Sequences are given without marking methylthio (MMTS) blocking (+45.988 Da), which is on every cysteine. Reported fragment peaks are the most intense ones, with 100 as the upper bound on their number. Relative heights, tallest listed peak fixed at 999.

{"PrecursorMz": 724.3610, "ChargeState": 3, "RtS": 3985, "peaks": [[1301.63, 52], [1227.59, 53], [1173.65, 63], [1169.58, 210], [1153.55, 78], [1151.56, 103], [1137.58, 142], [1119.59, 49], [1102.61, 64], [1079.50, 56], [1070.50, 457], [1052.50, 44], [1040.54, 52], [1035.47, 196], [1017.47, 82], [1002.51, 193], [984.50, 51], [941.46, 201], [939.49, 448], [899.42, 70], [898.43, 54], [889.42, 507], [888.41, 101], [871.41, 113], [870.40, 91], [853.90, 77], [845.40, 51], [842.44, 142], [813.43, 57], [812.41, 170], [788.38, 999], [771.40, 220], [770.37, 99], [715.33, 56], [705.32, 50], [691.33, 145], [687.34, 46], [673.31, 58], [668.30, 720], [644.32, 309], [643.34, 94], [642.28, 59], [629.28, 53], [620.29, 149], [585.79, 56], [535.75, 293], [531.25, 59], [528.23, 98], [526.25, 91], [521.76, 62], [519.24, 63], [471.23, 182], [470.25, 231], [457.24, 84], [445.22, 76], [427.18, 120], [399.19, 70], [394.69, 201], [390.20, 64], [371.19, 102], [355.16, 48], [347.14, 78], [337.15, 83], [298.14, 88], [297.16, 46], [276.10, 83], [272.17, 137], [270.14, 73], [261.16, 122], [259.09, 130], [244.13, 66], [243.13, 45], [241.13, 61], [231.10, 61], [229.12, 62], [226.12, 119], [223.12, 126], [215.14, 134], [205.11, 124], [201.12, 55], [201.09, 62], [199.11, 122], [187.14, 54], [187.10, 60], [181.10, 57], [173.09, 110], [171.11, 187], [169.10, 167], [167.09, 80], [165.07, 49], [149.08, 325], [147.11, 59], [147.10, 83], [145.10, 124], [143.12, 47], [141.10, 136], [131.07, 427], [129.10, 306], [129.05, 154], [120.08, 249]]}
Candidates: {"TADKDLPAEEVLTPATEENK": "99%"}
Modified residues: none
Bond coverage: 16 of 19
Species: Marchantia polymorpha
Order not shown by the fragments: T1-A2, D3-D5
Fragment matches: [(129.10, "y1-H2O"), (145.10, "a2"), (147.11, "y1"), (173.09, "b2"), (244.13, "y2-NH3"), (261.16, "y2"), (270.14, "int(TPA)"), (298.14, "int(PAE)"), (371.19, "b7 2+"), (390.20, "y3"), (394.69, "y7 2+"), (399.19, "b4-NH3"), (427.18, "int(PAEE)"), (445.22, "y8 2+"), (471.23, "b9 2+"), (519.24, "y4"), (526.25, "int(PAEEV)"), (528.23, "int(PATEE)"), (531.25, "b5"), (535.75, "b10 2+"), (620.29, "y5"), (642.28, "int(PATEEN)"), (644.32, "b6"), (673.31, "y6-H2O"), (691.33, "y6"), (770.37, "y7-H2O"), (788.38, "y7"), (812.41, "b8"), (871.41, "y8-H2O"), (889.42, "y8"), (941.46, "b9"), (984.50, "y9-H2O"), (1002.51, "y9"), (1052.50, "b10-H2O"), (1070.50, "b10"), (1151.56, "b11-H2O"), (1169.58, "b11")]

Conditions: The analysed material came from Marchantia polymorpha. The enzyme used for digestion was trypsin. The instrument was Orbitrap Exploris 480, and the fragmentation method was HCD.